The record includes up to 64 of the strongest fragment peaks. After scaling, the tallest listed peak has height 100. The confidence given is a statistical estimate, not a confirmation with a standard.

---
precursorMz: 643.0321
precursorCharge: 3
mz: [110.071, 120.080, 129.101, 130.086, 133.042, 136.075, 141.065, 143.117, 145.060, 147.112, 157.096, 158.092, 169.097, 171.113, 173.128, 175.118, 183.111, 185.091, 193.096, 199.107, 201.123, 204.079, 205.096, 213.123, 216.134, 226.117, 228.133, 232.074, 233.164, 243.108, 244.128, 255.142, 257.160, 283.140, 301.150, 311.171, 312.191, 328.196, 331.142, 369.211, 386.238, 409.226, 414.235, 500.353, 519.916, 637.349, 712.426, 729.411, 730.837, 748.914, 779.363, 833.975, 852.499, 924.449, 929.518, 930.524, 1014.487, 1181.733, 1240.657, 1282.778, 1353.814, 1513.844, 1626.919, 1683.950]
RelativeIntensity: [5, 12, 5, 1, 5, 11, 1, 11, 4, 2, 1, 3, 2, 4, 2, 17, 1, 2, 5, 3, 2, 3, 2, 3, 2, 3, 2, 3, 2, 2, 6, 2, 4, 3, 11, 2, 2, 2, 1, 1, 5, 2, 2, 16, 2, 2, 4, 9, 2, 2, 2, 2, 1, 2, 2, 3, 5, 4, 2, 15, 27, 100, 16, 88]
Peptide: SGVGIC[Carbamidomethyl]ATTVLRPDLLVR (confidence 99%)
Mods: carbamidomethylation on C6
Residues whose order the peaks leave open: S1-G2, T9-R12, P13-D14, L15-V17
Annotation:
129.101,int GV-CO
133.042,imm(C(cam))
143.117,int GI-CO
145.060,b2
157.096,int GV
158.092,y1-NH3
171.113,int GI
173.128,int TV-CO
175.118,y1
183.111,int TV-H2O
201.123,int TV
204.079,int C[Carbamidomethyl]A-CO
216.134,a3
226.117,b3-H2O
232.074,int C[Carbamidomethyl]A
244.128,b3
257.160,y2-NH3
283.140,b4-H2O
301.150,b4
331.142,int GIC[Carbamidomethyl]
386.238,a5
414.235,b5
500.353,y4
637.349,precursor-NH3 3+
712.426,y6
748.914,y13-NH3 2+
1181.733,y10
1282.778,y11
1353.814,y12
1513.844,y13
1626.919,y14
1683.950,y15

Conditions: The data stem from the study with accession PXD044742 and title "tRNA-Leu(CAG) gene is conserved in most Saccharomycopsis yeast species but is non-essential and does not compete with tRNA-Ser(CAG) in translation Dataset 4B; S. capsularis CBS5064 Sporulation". Sample organism: Saccharomycopsis capsularis. Cells scraped from sporulation plates; PreOmics iST lysis, reduction, alkylation, LysC/trypsin digestion, with or without iST fractionation; C18 nanoLC (60 or 180 min) on Q Exactive, data-dependent top-12 HCD. Recorded for this sample: strain: CBS 5064; material: cells; treatment: sporulation conditions; medium: YM agar; time: 24 days at 25 °C. Proteins were digested with trypsin. The data come from Q Exactive. Note that fragments of known charge are reported as if singly charged.